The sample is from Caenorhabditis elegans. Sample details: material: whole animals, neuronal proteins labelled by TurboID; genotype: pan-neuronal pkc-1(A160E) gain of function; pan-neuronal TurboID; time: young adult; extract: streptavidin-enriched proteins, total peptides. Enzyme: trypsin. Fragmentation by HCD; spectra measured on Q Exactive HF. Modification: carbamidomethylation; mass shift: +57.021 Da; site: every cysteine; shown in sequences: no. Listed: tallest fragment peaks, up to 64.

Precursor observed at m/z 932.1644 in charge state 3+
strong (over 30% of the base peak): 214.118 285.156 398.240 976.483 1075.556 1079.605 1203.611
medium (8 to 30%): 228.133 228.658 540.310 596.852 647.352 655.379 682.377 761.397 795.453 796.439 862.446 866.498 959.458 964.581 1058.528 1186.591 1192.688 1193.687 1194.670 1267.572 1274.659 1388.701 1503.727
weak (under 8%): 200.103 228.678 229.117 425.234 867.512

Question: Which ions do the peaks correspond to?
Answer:
200.103 → internal AQ
214.118 → b(2)
228.133 → internal QV
229.117 → internal DI
285.156 → b(3)
398.240 → b(4)
540.310 → b(10)++
596.852 → b(11)++
647.352 → y(5)
655.379 → b(6)
761.397 → y(6)
796.439 → b(15)++
862.446 → y(7)
959.458 → y(8)-NH3
964.581 → b(9)
976.483 → y(8)
1058.528 → y(9)-NH3
1075.556 → y(9)
1079.605 → b(10)
1186.591 → y(10)-NH3
1192.688 → b(11)
1193.687 → b(11) isotope
1203.611 → y(10)
1274.659 → y(11)
1388.701 → y(12)
1503.727 → y(13)

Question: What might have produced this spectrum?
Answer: NVAIKEPLVDIVDNAQVNTNNCLLK
P(correct): 99%
Alternatives: nothing close

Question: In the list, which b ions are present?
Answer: b2, b3, b4, b6, b9, b10, b11 and b15.

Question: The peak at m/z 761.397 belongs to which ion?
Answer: m/z: 761.397 | Ion: y(6) | Description: the last 6 residues (NNCLLK), charge 1+